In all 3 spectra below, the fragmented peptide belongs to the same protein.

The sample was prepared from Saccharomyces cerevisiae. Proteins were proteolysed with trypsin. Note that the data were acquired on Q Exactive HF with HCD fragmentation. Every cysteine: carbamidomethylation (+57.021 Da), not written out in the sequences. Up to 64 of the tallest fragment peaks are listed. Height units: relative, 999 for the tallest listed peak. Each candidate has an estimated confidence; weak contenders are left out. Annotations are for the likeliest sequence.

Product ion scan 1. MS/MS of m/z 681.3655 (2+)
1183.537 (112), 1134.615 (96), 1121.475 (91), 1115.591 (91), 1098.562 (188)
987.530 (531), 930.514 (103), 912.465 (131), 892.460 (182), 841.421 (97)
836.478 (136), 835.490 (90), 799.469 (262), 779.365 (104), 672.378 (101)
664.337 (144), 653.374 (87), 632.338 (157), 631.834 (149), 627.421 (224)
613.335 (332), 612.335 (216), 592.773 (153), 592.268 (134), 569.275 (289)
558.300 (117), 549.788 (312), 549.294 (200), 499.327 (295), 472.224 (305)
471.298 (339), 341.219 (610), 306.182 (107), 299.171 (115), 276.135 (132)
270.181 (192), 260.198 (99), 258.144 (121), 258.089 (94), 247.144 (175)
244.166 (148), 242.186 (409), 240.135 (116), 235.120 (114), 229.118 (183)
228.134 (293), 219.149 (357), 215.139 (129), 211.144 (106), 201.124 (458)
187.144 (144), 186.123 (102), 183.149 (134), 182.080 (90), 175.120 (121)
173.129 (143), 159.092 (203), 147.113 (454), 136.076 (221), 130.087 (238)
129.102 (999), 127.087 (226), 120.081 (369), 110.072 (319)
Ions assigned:
120.08,imm. F
129.10,y1-H2O
130.09,y1-NH3
147.11,y1
219.15,a2
240.14,int PAA
242.19,y2-H2O
247.14,b2
260.20,y2
472.22,b9-NH3^2
499.33,y5
549.29,y11-H2O^2
549.79,y11-NH3^2
558.30,y11^2
627.42,y6
631.83,y12^2
632.34,y12^2 13C
799.47,y8
930.51,y9
987.53,y10
1098.56,y11-NH3
1115.59,y11
Possible sequences:
#1 VFQGMGDKPAAIK [0.99]

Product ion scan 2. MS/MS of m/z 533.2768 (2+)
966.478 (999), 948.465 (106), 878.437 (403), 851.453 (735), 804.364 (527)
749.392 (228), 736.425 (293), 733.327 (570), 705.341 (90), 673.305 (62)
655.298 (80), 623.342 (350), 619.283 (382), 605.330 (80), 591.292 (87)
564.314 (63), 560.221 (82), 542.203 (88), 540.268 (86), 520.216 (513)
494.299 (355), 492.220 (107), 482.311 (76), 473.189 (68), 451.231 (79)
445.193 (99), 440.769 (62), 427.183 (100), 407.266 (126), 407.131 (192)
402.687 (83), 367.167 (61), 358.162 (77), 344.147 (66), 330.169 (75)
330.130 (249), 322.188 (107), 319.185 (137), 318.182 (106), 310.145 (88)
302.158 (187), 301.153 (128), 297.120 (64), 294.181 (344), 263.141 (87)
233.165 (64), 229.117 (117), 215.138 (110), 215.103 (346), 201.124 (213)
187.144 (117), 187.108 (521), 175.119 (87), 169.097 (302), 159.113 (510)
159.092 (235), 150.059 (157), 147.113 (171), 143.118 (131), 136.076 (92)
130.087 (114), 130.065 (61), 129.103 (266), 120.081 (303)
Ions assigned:
120.08,imm. F
129.10,y1-H2O
130.09,y1-NH3
147.11,y1
187.11,a2
215.10,b2
294.18,y2
330.13,b3
330.17,int LES
344.15,int DDL
358.16,int DLE
407.27,y3
445.19,int DLES
473.19,int DDLE
494.30,y4
605.33,y5-H2O
623.34,y5
736.43,y6
851.45,y7
948.47,y8-H2O
966.48,y8
Possible sequences:
#1 VDDLESLFK [0.99]

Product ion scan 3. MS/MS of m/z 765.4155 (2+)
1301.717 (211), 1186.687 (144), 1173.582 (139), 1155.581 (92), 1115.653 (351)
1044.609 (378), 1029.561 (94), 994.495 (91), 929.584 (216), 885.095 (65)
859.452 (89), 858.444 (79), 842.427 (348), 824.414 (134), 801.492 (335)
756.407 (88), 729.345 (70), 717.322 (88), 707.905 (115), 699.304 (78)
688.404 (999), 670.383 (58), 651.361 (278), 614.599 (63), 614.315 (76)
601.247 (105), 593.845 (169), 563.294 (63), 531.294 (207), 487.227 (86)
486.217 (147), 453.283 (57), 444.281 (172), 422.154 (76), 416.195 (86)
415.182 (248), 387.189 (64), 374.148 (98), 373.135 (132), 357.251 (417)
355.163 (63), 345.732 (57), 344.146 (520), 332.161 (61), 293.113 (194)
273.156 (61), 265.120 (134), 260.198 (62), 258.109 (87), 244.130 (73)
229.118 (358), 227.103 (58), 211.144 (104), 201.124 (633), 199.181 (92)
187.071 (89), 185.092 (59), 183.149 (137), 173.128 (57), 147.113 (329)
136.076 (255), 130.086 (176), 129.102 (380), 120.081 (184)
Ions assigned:
120.08,imm. F
129.10,y1-H2O
130.09,y1-NH3
147.11,y1
183.15,int LP-CO
185.09,int SP
187.07,int DA
201.12,a2
211.14,int LP
229.12,b2
244.13,int DK
258.11,int DAA
260.20,y2
332.16,int PFS
344.15,b3
357.25,y3
373.14,int DAAD
387.19,a4
415.18,b4
444.28,y4
486.22,b5
593.85,y11^2
601.25,b6
651.36,y12^2
688.40,y6
707.91,y13^2
729.35,b7
756.41,prec-H2O^2
801.49,y7
824.41,b8-H2O
842.43,b8
929.58,y8
1044.61,y9
1115.65,y10
1173.58,b11
1186.69,y11
1301.72,y12
Possible sequences:
#1 DLDAADKLPFSPIK [0.99]

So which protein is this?
Alanine--tRNA ligase, mitochondrial (ALA1, P40825).

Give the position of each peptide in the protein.
DLDAADKLPFSPIK (794-807), VFQGMGDKPAAIK (955-967), VDDLESLFK (970-978).

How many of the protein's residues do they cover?
The sequence coverage is 36 of 983 residues, equal to 4%.